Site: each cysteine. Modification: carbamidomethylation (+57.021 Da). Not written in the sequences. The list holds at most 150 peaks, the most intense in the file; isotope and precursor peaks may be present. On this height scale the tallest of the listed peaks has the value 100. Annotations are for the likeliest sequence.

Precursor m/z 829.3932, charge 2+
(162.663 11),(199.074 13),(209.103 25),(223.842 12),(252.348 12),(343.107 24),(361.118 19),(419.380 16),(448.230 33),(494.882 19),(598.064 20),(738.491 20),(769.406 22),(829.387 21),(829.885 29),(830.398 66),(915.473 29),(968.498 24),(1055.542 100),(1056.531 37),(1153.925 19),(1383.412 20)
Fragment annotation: y4 = 448.23, y7 +AHL = 769.41, y9 +AQ = 968.50, y10 +S = 1055.54, b3 +EAC = 361.12, b3-H2O = 343.11, prec++ = 829.39, int AH = 209.10, prec++ M+1 = 829.89
Proposed sequence: EACEISAQAHLAAMR, very likely
Molecular formula: C67H112N22O23S2 | Calculated mass: 1656.7712 Da | Error: +0.4 ppm | Intensity explained: 50% | Backbone bonds with an ion: 5 of 14 | Observed mass: 1656.772 Da | Order not fixed by the main ion series: E1-C3, E4-I5, A7-Q8, A9-L11, A12-R15

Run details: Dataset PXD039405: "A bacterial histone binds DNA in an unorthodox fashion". The sample: organism: Bdellovibrio bacteriovorus; material: cells; extract: whole cell extract; method: Q Exactive, HCD, 120 min gradient. Enzyme used for proteolysis: trypsin. Fragmentation mode: HCD.